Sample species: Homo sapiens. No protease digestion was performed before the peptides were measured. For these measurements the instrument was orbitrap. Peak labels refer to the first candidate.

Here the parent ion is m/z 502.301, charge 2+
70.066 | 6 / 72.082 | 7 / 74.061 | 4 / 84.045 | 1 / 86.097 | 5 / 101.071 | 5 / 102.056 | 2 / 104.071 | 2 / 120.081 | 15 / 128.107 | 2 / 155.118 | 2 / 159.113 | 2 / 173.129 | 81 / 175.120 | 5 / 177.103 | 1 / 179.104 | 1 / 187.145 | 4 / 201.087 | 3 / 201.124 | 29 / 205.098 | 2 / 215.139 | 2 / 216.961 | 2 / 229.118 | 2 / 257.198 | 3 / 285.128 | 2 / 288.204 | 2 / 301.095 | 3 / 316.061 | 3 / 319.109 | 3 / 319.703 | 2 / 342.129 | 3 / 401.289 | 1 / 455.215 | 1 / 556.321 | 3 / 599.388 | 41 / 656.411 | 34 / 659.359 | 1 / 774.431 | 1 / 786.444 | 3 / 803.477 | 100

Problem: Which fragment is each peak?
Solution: [(175.120, "y1 +R"), (288.204, "y2 +L"), (401.289, "y3 +L"), (599.388, "y5 +PT"), (656.411, "y6 +G"), (803.477, "y7 +F"), (201.124, "b2 +TV"), (319.703, "y6-18^2"), (74.061, "a1"), (173.129, "a2"), (177.103, "int. FG-28"), (187.145, "int. TL-28"), (205.098, "int. FG"), (215.139, "int. TL"), (70.066, "imm. P"), (72.082, "imm. V"), (86.097, "imm. L/I"), (120.081, "imm. F")]

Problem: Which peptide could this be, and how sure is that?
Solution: TVFGPTLLR
How sure: confident

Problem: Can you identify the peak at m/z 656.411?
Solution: m/z 656.411 is y6: the last 6 residues (GPTLLR), charge 1+.

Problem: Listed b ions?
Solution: b2.